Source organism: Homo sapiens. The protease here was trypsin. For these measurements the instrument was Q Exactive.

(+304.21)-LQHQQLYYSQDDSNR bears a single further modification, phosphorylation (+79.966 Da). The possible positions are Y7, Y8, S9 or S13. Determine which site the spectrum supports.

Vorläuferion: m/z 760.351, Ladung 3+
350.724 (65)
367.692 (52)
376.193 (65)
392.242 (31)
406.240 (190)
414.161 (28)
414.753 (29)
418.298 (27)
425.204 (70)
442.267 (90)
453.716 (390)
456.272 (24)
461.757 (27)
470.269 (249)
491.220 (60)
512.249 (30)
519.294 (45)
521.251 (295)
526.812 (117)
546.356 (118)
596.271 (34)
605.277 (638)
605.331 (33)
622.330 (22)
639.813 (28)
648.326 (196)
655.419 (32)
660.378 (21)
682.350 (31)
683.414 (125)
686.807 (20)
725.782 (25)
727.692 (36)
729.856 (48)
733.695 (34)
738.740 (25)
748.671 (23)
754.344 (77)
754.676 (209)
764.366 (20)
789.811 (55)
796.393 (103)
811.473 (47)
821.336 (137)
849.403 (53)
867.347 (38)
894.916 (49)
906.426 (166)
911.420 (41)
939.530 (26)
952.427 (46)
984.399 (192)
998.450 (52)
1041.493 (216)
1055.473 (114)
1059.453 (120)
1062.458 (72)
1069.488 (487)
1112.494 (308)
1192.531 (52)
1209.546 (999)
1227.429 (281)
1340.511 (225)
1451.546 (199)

There is a fit between b7++ at 648.326 and y8 at 984.399 and Y7, and none between b7++ at 648.326 and y8 at 984.399 and Y8. Ion(s) b7++ at 648.326, y7 at 821.336 and y8 at 984.399: match for Y7, no match for S9. The ion evidence from b7++ at 648.326, y7 at 821.336 and y8 at 984.399 matches a modified Y7 and not a modification on S13. The modification resides on Y7; written in full, (+304.21)-LQHQQLY(+79.97)YSQDDSNR.

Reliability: confident, 99%
Interpreted peaks: y9 = 1227.429 | b5++ = 470.269 | y10 = 1340.511 | precursor-NH3+++ = 754.676 | y11-NH3 = 1451.546 | b7++ = 648.326 | y8 = 984.399 | b4++ = 406.240 | y7 = 821.336 | b3 = 683.414 | b2 = 546.356 | b6++ = 526.812 | precursor-H2O+++ = 754.344 | y3 = 376.193 | y4 = 491.220 | y12-H2O++ = 789.811 | b11++ = 894.916 | b8++ = 729.856 | b4 = 811.473 | b12++ = 952.427 | y13++ = 867.347 | precursor-H3PO4+++ = 727.692 | a3 = 655.419 | b7-NH3++ = 639.813 | b1 = 418.298 | b5-NH3++ = 461.757 | b5 = 939.530 | y11-H2O++ = 725.782 | b9-H2O++ = 764.366